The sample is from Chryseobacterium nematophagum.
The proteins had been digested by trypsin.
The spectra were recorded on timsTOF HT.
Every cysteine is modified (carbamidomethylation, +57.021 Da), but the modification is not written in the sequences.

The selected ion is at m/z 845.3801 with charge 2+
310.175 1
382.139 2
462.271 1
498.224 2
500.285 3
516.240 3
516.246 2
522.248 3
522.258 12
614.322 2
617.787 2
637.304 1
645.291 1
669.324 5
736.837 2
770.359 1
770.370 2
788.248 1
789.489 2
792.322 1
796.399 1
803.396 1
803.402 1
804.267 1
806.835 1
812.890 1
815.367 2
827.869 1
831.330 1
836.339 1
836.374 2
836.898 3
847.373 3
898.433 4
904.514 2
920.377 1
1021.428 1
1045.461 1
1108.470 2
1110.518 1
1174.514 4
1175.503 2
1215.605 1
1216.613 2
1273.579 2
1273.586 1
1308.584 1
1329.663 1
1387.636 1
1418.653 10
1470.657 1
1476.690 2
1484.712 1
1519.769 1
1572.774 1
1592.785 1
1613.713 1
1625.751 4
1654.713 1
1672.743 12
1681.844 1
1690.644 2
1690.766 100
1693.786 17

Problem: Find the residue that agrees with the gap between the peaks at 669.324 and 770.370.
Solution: The separation is 101.046, consistent with threonine (T) at residue mass 101.048.

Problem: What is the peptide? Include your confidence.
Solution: SNTNVEM[+15.9949]GATFPDYK
Assignment confidence: confident, 99%
Other possibilities: none in contention

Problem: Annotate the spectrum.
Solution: {"y2": 310.175, "b5-H2O": 498.224, "b5": 516.240, "y4": 522.258, "y11++": 637.304, "b6": 645.291, "y5": 669.324, "y6": 770.370, "b7": 792.322, "b8-H2O": 831.330, "parent-H2O++": 836.374, "y8": 898.433, "b9": 920.377, "b10": 1021.428, "y9": 1045.461, "y10-CH4SO": 1110.518, "y10": 1174.514, "y11": 1273.579, "y12": 1387.636, "y13-H2O": 1470.657}

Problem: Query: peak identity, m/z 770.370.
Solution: The peak at m/z 770.370 is assigned to y6, which represents the last 6 residues (TFPDYK), charge 1+.

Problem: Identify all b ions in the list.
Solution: b5, b6, b7, b9 and b10.